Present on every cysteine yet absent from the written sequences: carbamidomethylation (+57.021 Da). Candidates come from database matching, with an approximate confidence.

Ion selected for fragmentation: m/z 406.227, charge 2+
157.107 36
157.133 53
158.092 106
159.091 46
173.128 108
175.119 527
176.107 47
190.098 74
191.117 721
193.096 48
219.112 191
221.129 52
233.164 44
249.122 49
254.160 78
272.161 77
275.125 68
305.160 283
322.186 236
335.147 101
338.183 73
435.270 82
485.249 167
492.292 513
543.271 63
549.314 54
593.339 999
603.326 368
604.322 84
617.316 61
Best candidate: AFTGIFR
Probability: 99%
Modified residues: none; Intensity explained: 72%; Protein: Probable ferredoxin (PA1551, Q9I3G6); Precursor neutral mass: 810.439 Da
Annotation: 157.11 is y1-H2O; 158.09 is y1-NH3; 175.12 is y1; 191.12 is a2; 219.11 is b2; 221.13 is int. FT-CO; 249.12 is int. FT; 272.16 is int. TGI; 305.16 is y2-NH3; 322.19 is y2; 435.27 is y3; 492.29 is y4; 593.34 is y5

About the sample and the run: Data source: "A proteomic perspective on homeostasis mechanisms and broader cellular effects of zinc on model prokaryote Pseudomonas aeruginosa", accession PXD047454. Sample from Pseudomonas aeruginosa PAO1. Proteomic study of how zinc availability affects Pseudomonas aeruginosa, comparing cultures grown in M9 minimal medium with or without 14.2 µM added Zn2+. Strain MPAO1 and a cntM knockout unable to make the zinc-complexing metabolite pseudopaline were used, with biological triplicates analysed by both DDA and DIA. The peptides result from digestion with trypsin. The data come from Q Exactive.